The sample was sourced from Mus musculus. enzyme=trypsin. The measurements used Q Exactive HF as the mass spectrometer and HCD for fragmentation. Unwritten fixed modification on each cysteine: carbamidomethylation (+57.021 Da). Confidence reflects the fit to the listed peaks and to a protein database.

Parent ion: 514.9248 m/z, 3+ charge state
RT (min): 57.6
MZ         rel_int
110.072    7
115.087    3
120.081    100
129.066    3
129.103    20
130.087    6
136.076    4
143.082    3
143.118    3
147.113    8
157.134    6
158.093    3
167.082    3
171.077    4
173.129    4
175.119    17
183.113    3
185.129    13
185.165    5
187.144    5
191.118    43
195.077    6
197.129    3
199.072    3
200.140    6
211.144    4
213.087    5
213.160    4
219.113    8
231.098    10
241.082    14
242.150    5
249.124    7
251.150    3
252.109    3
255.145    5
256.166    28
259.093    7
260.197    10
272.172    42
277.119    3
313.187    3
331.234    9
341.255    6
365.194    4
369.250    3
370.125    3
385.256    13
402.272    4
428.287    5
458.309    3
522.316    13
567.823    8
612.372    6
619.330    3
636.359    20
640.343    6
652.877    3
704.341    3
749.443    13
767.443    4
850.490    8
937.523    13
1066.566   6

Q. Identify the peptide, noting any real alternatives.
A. AFEEESTLNHIPR
Certainty: almost certain
Could also be: none in contention

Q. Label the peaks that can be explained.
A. 110.072 (imm(H)), 120.081 (imm(F)), 158.093 (y(1)-NH3), 175.119 (y(1)), 191.118 (a(2)), 211.144 (internal IP), 219.113 (b(2)), 231.098 (internal EE-CO), 241.082 (internal EE-H2O), 249.124 (internal FE-CO), 251.150 (internal HI), 252.109 (internal NH), 255.145 (y(2)-NH3), 259.093 (internal EE), 272.172 (y(2)), 277.119 (internal FE), 365.194 (internal LNH), 385.256 (y(3)), 522.316 (y(4)), 619.330 (y(5)-NH3), 636.359 (y(5)), 749.443 (y(6)), 850.490 (y(7)), 937.523 (y(8)), 1066.566 (y(9))

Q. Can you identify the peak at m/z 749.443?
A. The identity of the m/z 749.443 peak is y(6): the last 6 residues (LNHIPR), charge 1+.

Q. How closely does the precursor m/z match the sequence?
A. Calculated m/z 514.9231 implies an error of +3.3 ppm.

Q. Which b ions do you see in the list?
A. b2.

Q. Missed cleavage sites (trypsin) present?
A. Count: 0.